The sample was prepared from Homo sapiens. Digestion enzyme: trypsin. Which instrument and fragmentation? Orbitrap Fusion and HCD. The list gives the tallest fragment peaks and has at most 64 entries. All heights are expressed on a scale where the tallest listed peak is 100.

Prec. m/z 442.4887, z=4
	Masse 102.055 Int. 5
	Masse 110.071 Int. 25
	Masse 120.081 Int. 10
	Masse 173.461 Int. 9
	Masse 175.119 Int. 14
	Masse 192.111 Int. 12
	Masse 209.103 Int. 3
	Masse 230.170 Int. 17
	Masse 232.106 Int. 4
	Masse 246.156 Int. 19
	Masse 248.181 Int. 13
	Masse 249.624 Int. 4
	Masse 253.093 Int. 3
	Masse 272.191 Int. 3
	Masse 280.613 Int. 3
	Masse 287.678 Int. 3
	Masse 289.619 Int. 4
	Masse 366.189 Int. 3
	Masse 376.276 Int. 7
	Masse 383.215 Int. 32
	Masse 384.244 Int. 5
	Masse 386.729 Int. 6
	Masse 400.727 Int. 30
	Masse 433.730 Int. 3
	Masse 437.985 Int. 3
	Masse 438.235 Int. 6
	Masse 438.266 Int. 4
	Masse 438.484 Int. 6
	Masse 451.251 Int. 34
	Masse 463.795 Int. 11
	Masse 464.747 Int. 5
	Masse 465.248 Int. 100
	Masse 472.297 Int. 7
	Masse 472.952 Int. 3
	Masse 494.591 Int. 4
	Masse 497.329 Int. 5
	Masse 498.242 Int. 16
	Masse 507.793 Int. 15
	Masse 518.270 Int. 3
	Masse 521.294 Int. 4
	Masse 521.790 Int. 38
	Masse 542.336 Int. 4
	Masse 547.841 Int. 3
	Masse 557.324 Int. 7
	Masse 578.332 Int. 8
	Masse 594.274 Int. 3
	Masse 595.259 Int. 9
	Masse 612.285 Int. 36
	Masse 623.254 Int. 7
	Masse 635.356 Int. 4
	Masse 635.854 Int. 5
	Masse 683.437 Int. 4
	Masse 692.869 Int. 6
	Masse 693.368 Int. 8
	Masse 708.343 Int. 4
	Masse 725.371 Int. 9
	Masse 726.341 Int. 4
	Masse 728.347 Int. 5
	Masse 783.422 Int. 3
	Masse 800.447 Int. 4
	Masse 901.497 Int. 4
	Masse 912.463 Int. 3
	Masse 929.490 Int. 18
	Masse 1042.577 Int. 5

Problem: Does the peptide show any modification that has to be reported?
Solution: Yes. Mods: a TMT 6/10/11-plex tag on the N-terminus.

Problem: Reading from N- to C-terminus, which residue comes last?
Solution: It is arginine (R).

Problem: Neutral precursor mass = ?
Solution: 1765.926 Da; that is (m/z − 1.00728) times 4.

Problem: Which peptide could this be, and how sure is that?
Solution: [TMT6plex]-RTSPEELLNDHAR
Reliability: 99%

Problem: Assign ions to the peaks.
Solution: {"immonium E": 102.055, "immonium H": 110.071, "y1": 175.119, "y3 2+": 192.111, "int. HA": 209.103, "cleaved tag": 230.170, "y2": 246.156, "y4 2+": 249.624, "int. DH": 253.093, "b3 2+": 287.678, "y3": 383.215, "b5 2+": 400.727, "prec-H2O 4+": 437.985, "prec-NH3 4+": 438.235, "prec-NH3 4+ M+1": 438.484, "b6 2+": 465.248, "y4": 498.242, "b7 2+": 521.790, "b3-NH3": 557.324, "b8 2+": 578.332, "y5-H2O": 594.274, "y5-NH3": 595.259, "y5": 612.285, "b9 2+": 635.356, "b9 2+ M+1": 635.854, "b10 2+": 692.869, "b10 2+ M+1": 693.368, "y6-NH3": 708.343, "y6": 725.371, "b5-NH3": 783.422, "b5": 800.447, "a6": 901.497, "b6-NH3": 912.463, "b6": 929.490, "b7": 1042.577}

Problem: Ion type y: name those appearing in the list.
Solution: y1, y2, y3, y4, y5 and y6.

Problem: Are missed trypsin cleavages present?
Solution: Missed sites: 1, after R1.